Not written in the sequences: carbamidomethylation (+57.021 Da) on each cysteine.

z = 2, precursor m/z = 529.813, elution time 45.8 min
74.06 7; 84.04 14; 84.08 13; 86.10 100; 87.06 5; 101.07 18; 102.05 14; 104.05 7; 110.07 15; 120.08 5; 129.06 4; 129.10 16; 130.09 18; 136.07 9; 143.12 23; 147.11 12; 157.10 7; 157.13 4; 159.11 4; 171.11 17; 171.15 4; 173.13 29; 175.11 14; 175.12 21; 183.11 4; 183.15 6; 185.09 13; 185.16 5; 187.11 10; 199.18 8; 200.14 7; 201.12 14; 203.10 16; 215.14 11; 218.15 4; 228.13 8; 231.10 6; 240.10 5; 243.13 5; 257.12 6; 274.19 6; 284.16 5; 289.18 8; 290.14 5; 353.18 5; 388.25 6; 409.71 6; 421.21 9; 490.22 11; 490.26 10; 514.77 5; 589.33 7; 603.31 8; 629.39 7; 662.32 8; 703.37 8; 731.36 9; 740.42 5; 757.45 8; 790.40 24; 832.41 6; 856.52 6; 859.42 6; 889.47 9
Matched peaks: {"74.06": "a1", "84.04": "immonium Q-NH3", "84.08": "immonium K-NH3", "86.10": "immonium L/I", "101.07": "immonium Q", "129.10": "y1-H2O", "130.09": "y1-NH3", "147.11": "y1", "175.11": "a2", "185.09": "b2-H2O", "200.14": "y2-H2O", "201.12": "y2-NH3", "203.10": "b2", "218.15": "y2", "284.16": "b3-H2O", "289.18": "y3", "388.25": "y4", "629.39": "y6", "740.42": "y7-NH3", "757.45": "y7", "856.52": "y8"}
Peptide matches:
* TTVQQIVAAK [0.99]
Modified residues: none; Elemental formula: C46H83N13O15; Intensity explained: 45%; Source protein: Tripartite motif containing 16 (trim16, A0A671XPR1); Residues: 408-417; Organism: Sparus aurata; Residues the ladder does not order: Q5-I6

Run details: The sample comes from Sparus aurata. Recorded for this sample: material: skin mucus; treatment: repeated net-handling. Proteolysis was carried out with trypsin. Mass spectrometer used: Q Exactive.